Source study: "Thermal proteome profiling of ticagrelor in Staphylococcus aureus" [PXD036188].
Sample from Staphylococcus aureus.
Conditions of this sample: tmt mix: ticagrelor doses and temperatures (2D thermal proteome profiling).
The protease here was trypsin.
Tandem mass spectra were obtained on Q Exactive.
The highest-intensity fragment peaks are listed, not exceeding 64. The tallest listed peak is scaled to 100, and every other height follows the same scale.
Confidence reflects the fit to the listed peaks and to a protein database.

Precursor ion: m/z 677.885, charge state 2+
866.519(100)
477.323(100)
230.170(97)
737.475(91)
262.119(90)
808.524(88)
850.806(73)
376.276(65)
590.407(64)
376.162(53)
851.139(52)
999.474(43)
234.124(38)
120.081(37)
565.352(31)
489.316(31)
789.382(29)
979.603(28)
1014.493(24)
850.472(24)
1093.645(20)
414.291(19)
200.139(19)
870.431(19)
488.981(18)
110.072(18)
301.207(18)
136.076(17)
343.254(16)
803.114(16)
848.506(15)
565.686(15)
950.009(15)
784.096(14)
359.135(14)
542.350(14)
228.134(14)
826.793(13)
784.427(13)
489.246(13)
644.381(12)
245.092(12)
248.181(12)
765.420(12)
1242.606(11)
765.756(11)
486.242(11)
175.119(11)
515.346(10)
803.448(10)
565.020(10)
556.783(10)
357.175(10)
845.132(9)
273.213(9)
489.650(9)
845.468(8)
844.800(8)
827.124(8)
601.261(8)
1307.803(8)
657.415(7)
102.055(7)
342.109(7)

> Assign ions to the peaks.
- y1 +K[TMT6plex], 376.276
- y2 +T, 477.323
- y3 +I, 590.407
- y4 +F, 737.475
- y5 +E, 866.519
- y6 +I, 979.603
- y7 +N, 1093.645
- b2 +NF, 262.119
- b3 +N, 376.162
- b4 +I, 489.246
- y5-18, 848.506
- b2-17, 245.092
- b3-17, 359.135
- b5-17, 601.261
- a2, 234.124
- internal NI-28, 200.139
- internal NI, 228.134
- internal NIE, 357.175
- immonium E, 102.055
- immonium F, 120.081
- whole tag, 230.170

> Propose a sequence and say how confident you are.
NFNIEFITK[TMT6plex], very high

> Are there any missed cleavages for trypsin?
No, none.

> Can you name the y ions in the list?
y1, y2, y3, y4, y5, y6 and y7.

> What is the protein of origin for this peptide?
DNA-directed RNA polymerase subunit epsilon (rpoY, Q931U1), residues 42 to 50.

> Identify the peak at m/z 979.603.
Ion y6 is the peak at m/z 979.603: the last 6 residues (IEFITK), charge 1+.